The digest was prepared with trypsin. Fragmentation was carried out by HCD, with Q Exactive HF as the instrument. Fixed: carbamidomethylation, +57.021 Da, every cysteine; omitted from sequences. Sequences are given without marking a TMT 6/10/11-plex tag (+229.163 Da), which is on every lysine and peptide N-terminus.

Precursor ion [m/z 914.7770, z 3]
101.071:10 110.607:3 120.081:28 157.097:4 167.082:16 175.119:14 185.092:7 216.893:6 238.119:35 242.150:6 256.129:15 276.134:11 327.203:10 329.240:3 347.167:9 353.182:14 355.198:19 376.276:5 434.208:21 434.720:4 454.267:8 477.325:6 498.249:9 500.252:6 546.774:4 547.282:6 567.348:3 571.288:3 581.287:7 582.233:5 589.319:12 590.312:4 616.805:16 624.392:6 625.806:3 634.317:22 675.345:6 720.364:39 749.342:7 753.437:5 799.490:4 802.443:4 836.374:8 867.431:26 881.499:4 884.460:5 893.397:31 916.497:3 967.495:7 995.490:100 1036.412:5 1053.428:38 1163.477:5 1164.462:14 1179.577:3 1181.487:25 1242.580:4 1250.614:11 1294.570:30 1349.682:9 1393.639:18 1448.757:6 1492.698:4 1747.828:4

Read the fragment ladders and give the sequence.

Charge 3+ and m/z 914.7770 put the neutral mass of the precursor at 2741.309 Da.

y ions read from the C-terminal end; the starting point is water plus a proton (19.018):
y1 175.119: +156.101 = R
y3 347.167: +172.048 = tentatively D + G, order unknown
y5 547.282: +200.115 = tentatively L/I + S, or T + V, order unknown
y6 634.317: +87.035 = S
y7 749.342: +115.025 = D
y8 836.374: +87.032 = S
y9 893.397: +57.023 = G
y10 1053.428: +160.031 = C(+57.02)
y11 1181.487: +128.059 = Q
y12 1294.570: +113.083 = L/I
y13 1393.639: +99.069 = V
y14 1492.698: +99.059 = V
y? 1747.828: +255.130 = a gap that this step does not resolve
Gap from the last y ion to MH+: 994.49 = a gap that this step does not resolve

b series, read from the N-terminus, starting from a proton (1.007):
b1 329.240: +328.233 = V with the terminal +229.16
b3 589.319: +260.079 = tentatively E + M, order unknown
b4 720.364: +131.045 = M
b5 867.431: +147.067 = F
b6 995.490: +128.059 = Q
b8 1179.577: +184.087 = tentatively P + S, order unknown
b9 1250.614: +71.037 = A
b10 1349.682: +99.068 = V
b11 1448.757: +99.075 = V

Result: V[gap 260.079]MFQ[gap 184.087]AVVLQCGSDS[gap 200.115][gap 172.048]R, incomplete where a mass is shown. L stands for leucine or isoleucine, which have the same mass.

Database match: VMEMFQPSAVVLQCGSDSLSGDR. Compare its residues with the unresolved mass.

Gap 260.079 -> ME (260.083)
Gap 184.087 -> PS (184.085)
Gap 200.115 -> LS (200.116)
Gap 172.048 -> GD (172.048)
Calculated mass 2741.303 Da; observed 2741.309 Da.

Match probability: 99%
Fragment matches:
imm(Q): 101.07
imm(F): 120.08
internal-PS-CO: 157.10
internal-PS-H2O: 167.08
y1: 175.12
internal-PS: 185.09
internal-PSA-H2O: 238.12
internal-LQ: 242.15
internal-PSA: 256.13
internal-FQ: 276.13
b1: 329.24
y3: 347.17
internal-PSAV: 355.20
internal-PSAVV: 454.27
y5: 547.28
internal-PSAVVL: 567.35
b3: 589.32
y6: 634.32
b4: 720.36
y7: 749.34
y8: 836.37
b5: 867.43
y9: 893.40
a6: 967.50
b6: 995.49
y10: 1053.43
y11-H2O: 1163.48
y11-NH3: 1164.46
b8: 1179.58
y11: 1181.49
b9: 1250.61
y12: 1294.57
b10: 1349.68
y13: 1393.64
b11: 1448.76
y14: 1492.70
y17: 1747.83